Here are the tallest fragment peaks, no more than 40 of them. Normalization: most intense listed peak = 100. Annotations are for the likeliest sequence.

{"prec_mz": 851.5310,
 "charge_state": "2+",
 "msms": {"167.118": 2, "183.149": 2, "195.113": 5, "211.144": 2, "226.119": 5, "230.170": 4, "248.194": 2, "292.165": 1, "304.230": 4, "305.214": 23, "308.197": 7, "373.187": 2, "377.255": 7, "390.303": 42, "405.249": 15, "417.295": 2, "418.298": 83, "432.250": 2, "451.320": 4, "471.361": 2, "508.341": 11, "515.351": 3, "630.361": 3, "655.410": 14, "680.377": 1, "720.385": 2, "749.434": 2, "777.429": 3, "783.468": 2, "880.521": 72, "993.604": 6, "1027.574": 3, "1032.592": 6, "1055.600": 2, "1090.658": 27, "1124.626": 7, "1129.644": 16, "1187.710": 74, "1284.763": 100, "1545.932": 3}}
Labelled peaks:
ion	m/z
y9	1284.763
b1	418.298
y8	1187.710
y5	880.521
a1	390.303
y7	1090.658
intact tag	305.214
internal PPPL	405.249
y3	655.410
y2	508.341
internal PPL	308.197
y6	993.604
internal PP	195.113
internal PQ	226.119
y1	451.320
b2	515.351
internal PPPLPQ	630.361
internal PP-28	167.118
internal PL-28	183.149
y4	783.468
internal PL	211.144
y5-17^2+	432.250
internal PQF	373.187
internal PPP	292.165
internal PPLPQF	680.377
Peptide: [TMTpro]-IPPPLPQFGK[TMTpro]
Confidence: 99%
Lower-ranked matches: -
PTMs: a TMTpro tag on the N-terminus and a TMTpro tag on K10 | Formula: C70[13C]14H134N14[15N]4O18 | Monoisotopic mass: 1701.0475 Da | Error: -0.0 ppm | Share of listed intensity explained: 89% | Bonds covered: 9 of 9

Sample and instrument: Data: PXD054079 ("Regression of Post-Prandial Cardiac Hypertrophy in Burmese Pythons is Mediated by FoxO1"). The sample was taken from Python bivittatus. Sample details: material: heart ventricle tissue; mixed: pooled feeding timepoints (TMT multiplex). Peptides were generated by digestion with trypsin. Spectra from Q Exactive HF-X. Note that fragments of known charge are reported as if singly charged.